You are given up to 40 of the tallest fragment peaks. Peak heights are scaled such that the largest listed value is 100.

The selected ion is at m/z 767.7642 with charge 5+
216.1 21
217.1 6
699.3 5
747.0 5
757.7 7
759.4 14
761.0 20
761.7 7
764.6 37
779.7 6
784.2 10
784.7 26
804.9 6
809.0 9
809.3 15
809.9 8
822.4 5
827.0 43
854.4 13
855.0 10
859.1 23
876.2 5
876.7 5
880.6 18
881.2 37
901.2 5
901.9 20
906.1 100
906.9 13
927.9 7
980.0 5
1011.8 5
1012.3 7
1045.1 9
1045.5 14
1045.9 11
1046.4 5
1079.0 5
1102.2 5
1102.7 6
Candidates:
  SQTSQAVTGGHTQIQAGSHTETVEQDRSQ[Deamidated]TVSHGGAR | 25%
  SQTSQAVTGGHTQIQAGSHTETVEQ[Deamidated]DRSQTVSHGGAR | 20%
  SQTSQ[Deamidated]AVTGGHTQIQAGSHTETVEQDRSQTVSHGGAR | 10%
  SQTSQAVTGGHTQ[Deamidated]IQAGSHTETVEQDRSQTVSHGGAR | 10%
The doubt is over which residue is modified.
Measured neutral mass: 3833.785 Da
Fragment assignments for the first candidate:
784.7 y8
980.0 y18 2+
927.9 y26 3+
216.1 b2
827.0 b17 2+
1045.1 b21-H2O 2+ or y30 3+

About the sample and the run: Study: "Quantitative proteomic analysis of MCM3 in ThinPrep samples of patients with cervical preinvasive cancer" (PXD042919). Source species: Homo sapiens. Conditions of this sample: material: cervical cytology cells (ThinPrep liquid-based sample); method: Orbitrap Fusion, DDA. Proteolysis: trypsin. Fragment tolerance: 0.5 m/z.